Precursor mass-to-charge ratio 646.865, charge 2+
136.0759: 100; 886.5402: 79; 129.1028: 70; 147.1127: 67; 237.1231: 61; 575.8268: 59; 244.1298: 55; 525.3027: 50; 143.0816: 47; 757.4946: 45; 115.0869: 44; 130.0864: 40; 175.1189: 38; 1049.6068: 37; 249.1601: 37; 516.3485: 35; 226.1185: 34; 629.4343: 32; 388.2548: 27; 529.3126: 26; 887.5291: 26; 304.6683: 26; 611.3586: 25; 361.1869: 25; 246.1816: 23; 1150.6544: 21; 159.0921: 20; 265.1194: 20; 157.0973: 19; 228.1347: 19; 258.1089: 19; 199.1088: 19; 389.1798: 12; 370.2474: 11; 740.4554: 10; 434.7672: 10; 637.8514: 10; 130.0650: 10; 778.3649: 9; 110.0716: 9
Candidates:
  AATYEQIKAAVK (confidence 0.99)
Mods: none
Chemical formula: C58H97N15O18
Backbone bonds with an ion: 9 of 11
Explained peaks:
imm(Y): 136.0759
y8: 886.5402
y1-H2O: 129.1028
y1: 147.1127
int. TY-CO: 237.1231
y10^2+: 575.8268
b3: 244.1298
y9^2+: 525.3027
b2: 143.0816
y7: 757.4946
a2: 115.0869
y1-NH3: 130.0864
y9: 1049.6068
y5: 516.3485
b3-H2O: 226.1185
y6: 629.4343
y4: 388.2548
y2: 246.1816
y10: 1150.6544
int. TY: 265.1194
int. EQ: 258.1089
b4-H2O: 389.1798
y4-H2O: 370.2474
y8-H2O^2+: 434.7672
precursor-H2O^2+: 637.8514

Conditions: Digested with trypsin. The mass spectrometer used was Q Exactive, with HCD as the fragmentation method.